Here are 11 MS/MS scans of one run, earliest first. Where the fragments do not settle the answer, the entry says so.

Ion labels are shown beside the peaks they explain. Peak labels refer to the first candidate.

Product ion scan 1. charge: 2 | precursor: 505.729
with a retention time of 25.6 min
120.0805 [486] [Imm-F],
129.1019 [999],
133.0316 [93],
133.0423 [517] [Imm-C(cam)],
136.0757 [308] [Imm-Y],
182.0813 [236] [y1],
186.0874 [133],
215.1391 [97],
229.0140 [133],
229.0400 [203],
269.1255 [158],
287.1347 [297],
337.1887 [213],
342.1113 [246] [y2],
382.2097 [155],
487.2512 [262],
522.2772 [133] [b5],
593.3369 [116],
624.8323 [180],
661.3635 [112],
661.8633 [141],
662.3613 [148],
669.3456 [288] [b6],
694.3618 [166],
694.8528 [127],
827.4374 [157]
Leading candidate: KHNAAFC(cam)Y (confidence 90%)
From protein: Sorbitol dehydrogenase (SORD, Q00796) | Protein's organism: Homo sapiens

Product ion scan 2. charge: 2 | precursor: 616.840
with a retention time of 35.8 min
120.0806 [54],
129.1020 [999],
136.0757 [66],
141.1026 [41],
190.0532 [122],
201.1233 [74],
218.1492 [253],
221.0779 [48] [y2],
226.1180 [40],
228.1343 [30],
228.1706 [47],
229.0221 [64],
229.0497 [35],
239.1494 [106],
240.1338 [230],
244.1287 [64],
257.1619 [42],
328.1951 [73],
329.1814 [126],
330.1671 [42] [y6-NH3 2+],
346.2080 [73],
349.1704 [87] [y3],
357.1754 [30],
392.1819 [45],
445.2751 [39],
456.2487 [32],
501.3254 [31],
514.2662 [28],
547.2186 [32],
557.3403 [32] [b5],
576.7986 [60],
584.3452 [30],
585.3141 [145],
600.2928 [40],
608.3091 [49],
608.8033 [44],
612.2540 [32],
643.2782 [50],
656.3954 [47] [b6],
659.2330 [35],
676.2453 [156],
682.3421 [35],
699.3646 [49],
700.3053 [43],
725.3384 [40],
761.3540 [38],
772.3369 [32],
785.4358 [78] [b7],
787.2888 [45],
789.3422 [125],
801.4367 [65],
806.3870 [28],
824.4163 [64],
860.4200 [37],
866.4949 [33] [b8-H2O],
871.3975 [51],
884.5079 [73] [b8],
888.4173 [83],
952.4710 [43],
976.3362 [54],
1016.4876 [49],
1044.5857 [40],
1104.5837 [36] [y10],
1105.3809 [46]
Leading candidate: KSELVVEVKSD (confidence 90%)
From protein: Cell surface glycoprotein MUC18 (MCAM, P43121) | Protein's organism: Homo sapiens

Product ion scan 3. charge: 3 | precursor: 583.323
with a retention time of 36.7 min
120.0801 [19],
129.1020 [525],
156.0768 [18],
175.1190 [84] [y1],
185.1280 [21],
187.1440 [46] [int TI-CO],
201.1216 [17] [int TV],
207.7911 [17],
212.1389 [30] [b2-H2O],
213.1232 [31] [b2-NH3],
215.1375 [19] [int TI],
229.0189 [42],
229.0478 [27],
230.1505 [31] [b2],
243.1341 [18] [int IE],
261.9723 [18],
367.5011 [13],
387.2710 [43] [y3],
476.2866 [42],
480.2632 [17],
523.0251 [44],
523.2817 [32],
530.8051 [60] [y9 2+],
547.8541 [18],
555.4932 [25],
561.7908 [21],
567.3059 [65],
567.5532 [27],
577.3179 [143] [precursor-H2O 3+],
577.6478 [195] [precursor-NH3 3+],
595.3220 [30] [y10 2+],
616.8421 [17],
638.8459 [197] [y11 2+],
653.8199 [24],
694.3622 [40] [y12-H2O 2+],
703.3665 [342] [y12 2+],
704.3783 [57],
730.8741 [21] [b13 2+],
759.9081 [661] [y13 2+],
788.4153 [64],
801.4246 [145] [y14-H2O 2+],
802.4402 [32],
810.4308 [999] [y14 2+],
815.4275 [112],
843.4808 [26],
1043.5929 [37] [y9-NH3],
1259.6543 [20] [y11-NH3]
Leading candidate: KTIESETVRTSEVLR (confidence 99%)
From protein: Mitochondrial import inner membrane translocase subunit TIM44 (TIMM44, O43615) | Protein's organism: Homo sapiens

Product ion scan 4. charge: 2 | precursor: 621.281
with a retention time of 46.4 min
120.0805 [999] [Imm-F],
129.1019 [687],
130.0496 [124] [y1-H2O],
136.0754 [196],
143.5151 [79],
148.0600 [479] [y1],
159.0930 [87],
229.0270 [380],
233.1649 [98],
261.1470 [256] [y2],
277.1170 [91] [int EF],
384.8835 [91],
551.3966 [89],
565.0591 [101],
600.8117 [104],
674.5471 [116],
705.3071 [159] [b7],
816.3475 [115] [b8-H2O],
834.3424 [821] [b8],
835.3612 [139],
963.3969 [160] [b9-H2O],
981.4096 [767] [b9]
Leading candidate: KEDSSSAEFLE (confidence 90%)
From protein: Sorting nexin-1 (SNX1, Q13596) | Protein's organism: Homo sapiens

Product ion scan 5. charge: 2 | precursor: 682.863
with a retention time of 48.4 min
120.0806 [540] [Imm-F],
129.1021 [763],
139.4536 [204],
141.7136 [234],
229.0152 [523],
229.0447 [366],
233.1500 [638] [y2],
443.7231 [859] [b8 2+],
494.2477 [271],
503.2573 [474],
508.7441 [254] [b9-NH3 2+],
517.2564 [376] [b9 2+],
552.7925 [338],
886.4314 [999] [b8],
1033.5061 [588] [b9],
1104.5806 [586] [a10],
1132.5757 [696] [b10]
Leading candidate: KRTAAENDFVTL (confidence 90%)
From protein: Keratin, type II cytoskeletal 2 epidermal (KRT2, P35908) | Protein's organism: Homo sapiens

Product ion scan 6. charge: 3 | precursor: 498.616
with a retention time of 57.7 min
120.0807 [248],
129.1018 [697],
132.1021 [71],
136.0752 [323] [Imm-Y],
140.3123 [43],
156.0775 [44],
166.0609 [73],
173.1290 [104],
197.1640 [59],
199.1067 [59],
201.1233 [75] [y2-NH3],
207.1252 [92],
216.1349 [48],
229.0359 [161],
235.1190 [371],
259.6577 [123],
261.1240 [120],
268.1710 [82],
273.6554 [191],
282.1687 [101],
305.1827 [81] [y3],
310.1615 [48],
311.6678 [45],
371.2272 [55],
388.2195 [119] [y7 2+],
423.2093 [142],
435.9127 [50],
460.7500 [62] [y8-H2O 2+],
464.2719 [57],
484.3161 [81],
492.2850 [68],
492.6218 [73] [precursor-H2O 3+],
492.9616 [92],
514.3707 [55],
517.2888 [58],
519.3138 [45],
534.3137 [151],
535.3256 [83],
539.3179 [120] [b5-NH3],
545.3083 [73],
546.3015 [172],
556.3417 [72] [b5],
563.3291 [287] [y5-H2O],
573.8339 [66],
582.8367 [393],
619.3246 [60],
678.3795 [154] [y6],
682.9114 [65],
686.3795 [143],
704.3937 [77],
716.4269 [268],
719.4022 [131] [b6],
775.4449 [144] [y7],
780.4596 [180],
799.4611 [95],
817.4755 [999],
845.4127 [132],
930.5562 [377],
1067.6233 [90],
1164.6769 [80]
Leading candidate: KITVNYPPYISKA (confidence 90%)
From protein: Opioid-binding protein/cell adhesion molecule (OPCML, Q14982) | Protein's organism: Homo sapiens
Another precursor seems to contribute: KSIPHITSDRLLI (3+), giving 132.1021 is y1, 216.1349 is b2, 514.3707 is y4, 716.4269 is y6, 817.4755 is y7, 930.5562 is y8, 1067.6233 is y9, 1164.6769 is y10

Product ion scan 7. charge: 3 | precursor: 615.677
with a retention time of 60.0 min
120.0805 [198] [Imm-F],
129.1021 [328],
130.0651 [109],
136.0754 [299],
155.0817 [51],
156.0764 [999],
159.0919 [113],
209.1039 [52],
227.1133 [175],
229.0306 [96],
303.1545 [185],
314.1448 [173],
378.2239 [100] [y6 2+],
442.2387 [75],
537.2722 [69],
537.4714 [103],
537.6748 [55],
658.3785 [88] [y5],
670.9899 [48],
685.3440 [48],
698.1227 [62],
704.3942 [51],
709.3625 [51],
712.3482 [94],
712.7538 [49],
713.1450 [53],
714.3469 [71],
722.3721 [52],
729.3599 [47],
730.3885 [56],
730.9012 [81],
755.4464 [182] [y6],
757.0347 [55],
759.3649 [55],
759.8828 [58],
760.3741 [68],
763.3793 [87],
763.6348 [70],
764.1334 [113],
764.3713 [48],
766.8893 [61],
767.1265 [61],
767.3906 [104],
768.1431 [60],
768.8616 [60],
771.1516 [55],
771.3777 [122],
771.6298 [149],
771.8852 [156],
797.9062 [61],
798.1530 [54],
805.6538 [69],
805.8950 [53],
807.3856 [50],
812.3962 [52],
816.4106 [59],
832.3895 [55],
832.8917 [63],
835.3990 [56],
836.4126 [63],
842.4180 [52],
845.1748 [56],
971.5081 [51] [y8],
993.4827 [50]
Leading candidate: KGKGFSVVADTPELQRI (confidence 60%)

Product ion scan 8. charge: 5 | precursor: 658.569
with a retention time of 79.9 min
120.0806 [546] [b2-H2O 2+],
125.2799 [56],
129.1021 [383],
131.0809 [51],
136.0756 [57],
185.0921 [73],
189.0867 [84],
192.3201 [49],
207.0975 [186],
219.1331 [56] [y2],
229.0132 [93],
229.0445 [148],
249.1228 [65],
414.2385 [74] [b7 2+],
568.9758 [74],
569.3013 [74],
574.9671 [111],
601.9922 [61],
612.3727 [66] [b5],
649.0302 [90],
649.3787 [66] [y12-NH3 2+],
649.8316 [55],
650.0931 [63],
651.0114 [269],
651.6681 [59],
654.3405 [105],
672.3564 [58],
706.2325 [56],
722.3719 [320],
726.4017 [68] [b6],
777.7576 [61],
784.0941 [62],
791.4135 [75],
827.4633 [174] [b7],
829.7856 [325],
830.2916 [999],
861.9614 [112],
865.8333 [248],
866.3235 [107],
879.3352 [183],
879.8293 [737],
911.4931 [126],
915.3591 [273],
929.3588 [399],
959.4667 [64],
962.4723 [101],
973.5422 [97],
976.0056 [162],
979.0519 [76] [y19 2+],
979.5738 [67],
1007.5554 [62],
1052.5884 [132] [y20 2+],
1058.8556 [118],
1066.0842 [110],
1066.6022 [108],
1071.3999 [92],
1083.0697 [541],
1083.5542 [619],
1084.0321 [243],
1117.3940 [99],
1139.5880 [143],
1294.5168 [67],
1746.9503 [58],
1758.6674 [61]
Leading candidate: KQIEINTISASFGGLASRTPAVHRHVLSVLS (confidence 60%)

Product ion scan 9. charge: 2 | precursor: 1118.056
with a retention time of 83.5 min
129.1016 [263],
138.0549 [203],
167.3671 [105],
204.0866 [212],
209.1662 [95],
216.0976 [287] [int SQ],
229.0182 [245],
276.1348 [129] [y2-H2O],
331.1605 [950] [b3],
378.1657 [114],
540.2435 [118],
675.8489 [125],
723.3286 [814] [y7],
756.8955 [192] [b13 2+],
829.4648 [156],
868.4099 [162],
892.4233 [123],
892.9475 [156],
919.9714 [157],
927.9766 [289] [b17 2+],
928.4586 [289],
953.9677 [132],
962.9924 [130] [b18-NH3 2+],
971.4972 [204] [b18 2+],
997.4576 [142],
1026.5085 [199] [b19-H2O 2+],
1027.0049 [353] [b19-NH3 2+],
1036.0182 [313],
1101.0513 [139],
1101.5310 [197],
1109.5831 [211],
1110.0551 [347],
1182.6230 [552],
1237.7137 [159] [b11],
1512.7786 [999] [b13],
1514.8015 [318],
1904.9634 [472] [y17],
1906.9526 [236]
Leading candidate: KSDPSIVRLLQC(cam)DPSSASQF (confidence 90%)

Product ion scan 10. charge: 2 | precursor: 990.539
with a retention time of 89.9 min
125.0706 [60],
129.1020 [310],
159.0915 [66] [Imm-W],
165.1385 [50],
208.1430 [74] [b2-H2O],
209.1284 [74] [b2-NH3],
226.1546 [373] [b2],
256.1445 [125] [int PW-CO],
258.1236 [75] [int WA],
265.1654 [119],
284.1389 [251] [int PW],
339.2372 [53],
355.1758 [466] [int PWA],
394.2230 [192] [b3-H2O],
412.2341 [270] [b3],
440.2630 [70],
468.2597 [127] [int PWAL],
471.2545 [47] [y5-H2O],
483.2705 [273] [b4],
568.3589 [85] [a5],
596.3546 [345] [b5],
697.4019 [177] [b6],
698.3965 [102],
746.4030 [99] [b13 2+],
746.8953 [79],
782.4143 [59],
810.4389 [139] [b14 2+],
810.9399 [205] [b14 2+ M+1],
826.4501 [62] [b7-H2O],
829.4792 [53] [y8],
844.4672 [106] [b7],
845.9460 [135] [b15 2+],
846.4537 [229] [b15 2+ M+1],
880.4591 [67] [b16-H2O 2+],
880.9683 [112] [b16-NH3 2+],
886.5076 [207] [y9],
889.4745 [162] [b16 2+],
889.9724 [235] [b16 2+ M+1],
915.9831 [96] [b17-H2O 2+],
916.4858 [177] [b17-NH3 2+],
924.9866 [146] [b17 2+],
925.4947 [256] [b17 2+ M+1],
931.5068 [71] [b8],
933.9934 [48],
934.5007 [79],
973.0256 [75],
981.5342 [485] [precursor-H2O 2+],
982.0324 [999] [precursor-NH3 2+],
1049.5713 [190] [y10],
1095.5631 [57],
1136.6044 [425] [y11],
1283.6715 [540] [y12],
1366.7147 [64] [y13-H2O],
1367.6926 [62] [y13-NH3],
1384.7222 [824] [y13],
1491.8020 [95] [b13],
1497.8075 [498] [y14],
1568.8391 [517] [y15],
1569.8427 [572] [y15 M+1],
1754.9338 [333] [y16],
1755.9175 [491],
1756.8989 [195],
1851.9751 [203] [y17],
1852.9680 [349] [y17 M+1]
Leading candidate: KPWALTFSYGRALQASAL (confidence 99%)
From protein: Fructose-bisphosphate aldolase A (ALDOA, P04075) | Protein's organism: Homo sapiens

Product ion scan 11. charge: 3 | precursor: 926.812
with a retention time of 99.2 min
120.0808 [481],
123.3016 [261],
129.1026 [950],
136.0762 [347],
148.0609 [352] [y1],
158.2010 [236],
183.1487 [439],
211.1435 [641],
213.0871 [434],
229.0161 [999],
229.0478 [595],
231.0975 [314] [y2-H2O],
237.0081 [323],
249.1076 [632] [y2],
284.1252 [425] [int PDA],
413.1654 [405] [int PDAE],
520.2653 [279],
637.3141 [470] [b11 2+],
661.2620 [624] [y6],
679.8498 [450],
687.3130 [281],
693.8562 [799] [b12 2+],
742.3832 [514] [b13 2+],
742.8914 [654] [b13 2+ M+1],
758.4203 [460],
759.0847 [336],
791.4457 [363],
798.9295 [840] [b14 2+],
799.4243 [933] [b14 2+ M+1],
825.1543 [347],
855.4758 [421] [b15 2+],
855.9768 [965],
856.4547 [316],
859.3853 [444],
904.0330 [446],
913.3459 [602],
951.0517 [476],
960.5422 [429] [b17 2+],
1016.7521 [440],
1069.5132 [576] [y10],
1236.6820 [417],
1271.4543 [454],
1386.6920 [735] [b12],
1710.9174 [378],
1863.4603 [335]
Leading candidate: KLTQDSRMESPIPILPLPTPDAETE (confidence 90%)
From protein: Septin-5 (SEPTIN5, Q99719) | Protein's organism: Homo sapiens

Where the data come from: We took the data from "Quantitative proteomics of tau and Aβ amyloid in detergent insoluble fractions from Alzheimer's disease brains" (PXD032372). The sample material stems from Homo sapiens. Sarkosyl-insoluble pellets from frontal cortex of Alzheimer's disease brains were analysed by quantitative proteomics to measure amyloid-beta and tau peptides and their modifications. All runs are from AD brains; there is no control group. Experimental condition: material: frontal cortex; clinical group: Alzheimer's disease. Protease used: Lys-N. The spectra come from Orbitrap Eclipse, and fragmentation was by HCD.